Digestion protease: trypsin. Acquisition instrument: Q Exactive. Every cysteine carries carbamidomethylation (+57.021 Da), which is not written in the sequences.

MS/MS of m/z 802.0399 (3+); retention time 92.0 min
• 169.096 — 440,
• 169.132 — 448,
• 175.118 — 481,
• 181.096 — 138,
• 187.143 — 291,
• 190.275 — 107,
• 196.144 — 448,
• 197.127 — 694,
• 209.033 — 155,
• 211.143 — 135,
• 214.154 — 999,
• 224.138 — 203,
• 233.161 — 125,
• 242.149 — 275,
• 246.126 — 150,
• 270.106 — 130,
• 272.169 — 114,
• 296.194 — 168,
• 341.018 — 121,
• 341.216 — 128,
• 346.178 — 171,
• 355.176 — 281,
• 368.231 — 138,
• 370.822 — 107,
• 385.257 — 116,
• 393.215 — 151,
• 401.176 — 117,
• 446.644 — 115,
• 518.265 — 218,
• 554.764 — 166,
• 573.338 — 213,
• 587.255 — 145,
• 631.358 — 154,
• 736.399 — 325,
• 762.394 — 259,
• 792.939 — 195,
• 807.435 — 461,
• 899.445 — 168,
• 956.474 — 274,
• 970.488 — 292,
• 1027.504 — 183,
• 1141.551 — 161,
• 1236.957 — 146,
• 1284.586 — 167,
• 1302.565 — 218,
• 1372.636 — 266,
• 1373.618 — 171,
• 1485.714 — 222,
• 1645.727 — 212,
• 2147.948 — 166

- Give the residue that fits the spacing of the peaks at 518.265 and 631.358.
  The spacing comes out at 113.093. That corresponds to leucine or isoleucine (L/I), residue mass 113.084.

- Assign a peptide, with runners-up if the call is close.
  QIPAWYCLACNAGHMITAGNR - 99%

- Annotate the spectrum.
  175.12 y1, 214.15 a2, 224.14 b2-H2O, 242.15 b2, 346.18 y3, 355.18 internal PAW, 393.22 b4-NH3, 518.27 y5, 631.36 y6, 762.39 y7, 899.45 y8, 956.47 y9, 1027.50 y10, 1141.55 y11, 1372.64 y13, 1485.71 y14, 1645.73 y15